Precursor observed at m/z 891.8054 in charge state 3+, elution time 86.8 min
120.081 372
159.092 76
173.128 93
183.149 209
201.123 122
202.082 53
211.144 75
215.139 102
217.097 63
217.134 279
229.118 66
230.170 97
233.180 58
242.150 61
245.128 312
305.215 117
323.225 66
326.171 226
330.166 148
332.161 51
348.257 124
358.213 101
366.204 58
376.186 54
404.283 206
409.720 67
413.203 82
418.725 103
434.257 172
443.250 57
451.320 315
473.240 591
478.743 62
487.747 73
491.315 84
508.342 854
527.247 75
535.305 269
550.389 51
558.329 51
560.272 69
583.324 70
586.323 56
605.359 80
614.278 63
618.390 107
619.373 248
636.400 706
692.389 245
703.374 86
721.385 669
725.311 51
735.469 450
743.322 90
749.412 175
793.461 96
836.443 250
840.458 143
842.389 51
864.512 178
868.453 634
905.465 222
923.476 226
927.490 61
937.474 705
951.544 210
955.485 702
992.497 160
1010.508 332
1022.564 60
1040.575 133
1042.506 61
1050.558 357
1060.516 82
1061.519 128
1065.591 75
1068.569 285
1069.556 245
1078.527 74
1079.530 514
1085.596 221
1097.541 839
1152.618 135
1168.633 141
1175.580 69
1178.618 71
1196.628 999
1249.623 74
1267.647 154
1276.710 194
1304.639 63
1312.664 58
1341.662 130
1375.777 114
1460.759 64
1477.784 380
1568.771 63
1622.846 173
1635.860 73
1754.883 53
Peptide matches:
1. [TMTpro]-ETWFSLQPIDSNSEVQGK[TMTpro] - very high, 99%
Mass error: +0.0 ppm
Intensity explained: 57%
Cleavages seen: 16 of 17
Source protein: Ras GTPase-activating protein 2 (Rasa2, Q63713)
Residues: 134-151
Species: Rattus norvegicus
Precursor neutral mass: 2672.394 Da
Stretches of unproven order: P8-I9
Labelled peaks: 120.081 Imm-F, 159.092 Imm-W, 173.128 int SL-CO, 183.149 int PI-CO, 201.123 int SL, 202.082 int SN, 211.144 int PI, 229.118 int ID, 242.150 int LQ, 305.215 whole tag, 326.171 int PID, 413.203 int PIDS, 434.257 b1, 451.320 y1, 491.315 y2-NH3, 508.342 y2, 527.247 int PIDSN, 535.305 b2, 614.278 int PIDSNS, 618.390 y3-H2O, 619.373 y3-NH3, 636.400 y3, 703.374 b3-H2O, 721.385 b3, 735.469 y4, 840.458 a4, 864.512 y5, 868.453 b4, 927.490 a5, 937.474 b5-H2O, 951.544 y6, 955.485 b5, 1040.575 a6, 1050.558 b6-H2O, 1065.591 y7, 1068.569 b6, 1152.618 y8, 1168.633 a7, 1178.618 b7-H2O, 1196.628 b7, 1267.647 y9, 1460.759 y11-NH3, 1477.784 y11

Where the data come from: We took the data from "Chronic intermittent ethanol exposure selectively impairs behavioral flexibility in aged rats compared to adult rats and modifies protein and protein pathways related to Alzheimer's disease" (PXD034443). Sample organism: Rattus norvegicus. Conditions of this sample: material: hippocampus; time: aged (70 weeks old at start); tmt mix: ethanol gavage and water gavage rats; fraction: 4. Peptides were produced with trypsin as the protease. The mass spectrometer was Q Exactive HF.